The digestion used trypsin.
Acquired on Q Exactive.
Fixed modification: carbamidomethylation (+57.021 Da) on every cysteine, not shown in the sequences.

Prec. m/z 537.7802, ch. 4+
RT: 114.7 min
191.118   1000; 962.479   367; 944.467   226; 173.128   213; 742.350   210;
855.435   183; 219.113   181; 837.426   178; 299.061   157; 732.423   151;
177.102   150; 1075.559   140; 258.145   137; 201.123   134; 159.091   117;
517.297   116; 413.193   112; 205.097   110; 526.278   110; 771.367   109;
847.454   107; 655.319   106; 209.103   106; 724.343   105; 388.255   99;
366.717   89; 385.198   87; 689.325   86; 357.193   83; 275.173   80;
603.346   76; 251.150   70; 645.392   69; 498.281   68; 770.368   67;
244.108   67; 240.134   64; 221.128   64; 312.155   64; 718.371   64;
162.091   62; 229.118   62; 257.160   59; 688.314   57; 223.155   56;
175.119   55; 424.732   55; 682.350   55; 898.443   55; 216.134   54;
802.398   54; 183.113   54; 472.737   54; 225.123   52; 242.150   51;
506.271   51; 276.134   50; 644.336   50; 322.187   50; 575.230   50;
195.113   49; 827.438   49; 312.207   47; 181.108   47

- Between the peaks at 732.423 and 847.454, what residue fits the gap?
  Gap: 115.031 | Match: aspartate (D) | Residue mass: 115.027

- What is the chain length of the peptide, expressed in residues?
  The peptide has 19 residues.

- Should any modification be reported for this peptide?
  No, there is none to report.

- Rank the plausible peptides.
  1) AFGFAHLESLLDDSKELQK 99%

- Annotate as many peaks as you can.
  275.173 y2, 388.255 y3, 517.297 y4, 645.392 y5, 732.423 y6, 366.717 y6^2, 847.454 y7, 962.479 y8, 1075.559 y9, 219.113 b2, 276.134 b3, 257.160 y2-H2O, 258.145 y2-NH3, 944.467 y8-H2O, 472.737 y8-H2O^2, 191.118 a2, 173.128 int(SL-CO), 177.102 int(FG-CO), 181.108 int(AH-CO), 183.113 int(SL-H2O), 201.123 int(SL), 205.097 int(FG), 209.103 int(AH), 216.134 int(SK), 223.155 int(HL-CO), 229.118 int(LD), 242.150 int(LQ), 251.150 int(HL), 322.187 int(AHL), 413.193 int(GFAH)

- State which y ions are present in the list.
  y2, y3, y4, y5, y6, y7, y8 and y9.

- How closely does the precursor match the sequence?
  Calculation gives m/z 537.7797, hence an error of +0.8 ppm.

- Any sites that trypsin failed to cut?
  1 in total, after K15.

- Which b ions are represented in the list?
  b2 and b3.